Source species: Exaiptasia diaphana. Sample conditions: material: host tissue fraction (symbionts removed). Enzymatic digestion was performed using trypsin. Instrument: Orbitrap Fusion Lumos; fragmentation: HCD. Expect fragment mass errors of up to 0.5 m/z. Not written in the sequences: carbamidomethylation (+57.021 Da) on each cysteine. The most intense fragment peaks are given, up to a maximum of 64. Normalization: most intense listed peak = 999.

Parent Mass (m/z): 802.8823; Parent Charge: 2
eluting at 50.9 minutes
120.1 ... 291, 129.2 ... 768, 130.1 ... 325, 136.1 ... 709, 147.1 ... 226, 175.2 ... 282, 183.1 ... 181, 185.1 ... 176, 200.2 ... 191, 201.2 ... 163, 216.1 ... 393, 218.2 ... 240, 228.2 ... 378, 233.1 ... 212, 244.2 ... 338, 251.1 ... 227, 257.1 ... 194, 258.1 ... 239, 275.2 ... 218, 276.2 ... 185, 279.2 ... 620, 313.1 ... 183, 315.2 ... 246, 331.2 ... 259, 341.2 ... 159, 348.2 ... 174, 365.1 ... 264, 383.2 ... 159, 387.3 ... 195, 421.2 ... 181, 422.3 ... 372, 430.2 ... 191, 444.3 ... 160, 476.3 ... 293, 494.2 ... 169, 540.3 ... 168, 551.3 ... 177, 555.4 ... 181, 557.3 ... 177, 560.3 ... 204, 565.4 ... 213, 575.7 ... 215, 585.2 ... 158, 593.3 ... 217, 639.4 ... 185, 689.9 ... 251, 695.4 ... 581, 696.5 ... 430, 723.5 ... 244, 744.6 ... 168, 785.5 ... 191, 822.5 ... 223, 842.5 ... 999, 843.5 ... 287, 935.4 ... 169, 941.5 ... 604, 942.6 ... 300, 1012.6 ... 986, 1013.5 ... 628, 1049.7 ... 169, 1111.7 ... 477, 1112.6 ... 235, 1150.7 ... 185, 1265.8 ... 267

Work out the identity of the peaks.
{"imm. F": 120.1, "y1-18": 129.2, "y1": 147.1, "a2": 251.1, "y2": 275.2, "b2": 279.2, "b3-18": 348.2, "y3": 422.3, "b4-18": 476.3, "b4": 494.2, "y4": 551.3, "a5": 565.4, "b5": 593.3, "y6": 695.4, "y7": 842.5, "y7 13C": 843.5, "y8": 941.5, "y8 13C": 942.6, "y9": 1012.6, "y9 13C": 1013.5, "y10": 1111.7, "y10 13C": 1112.6}

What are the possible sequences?
YDSQVAVFGSEFQK
Probability correct: 99%
Also possible: -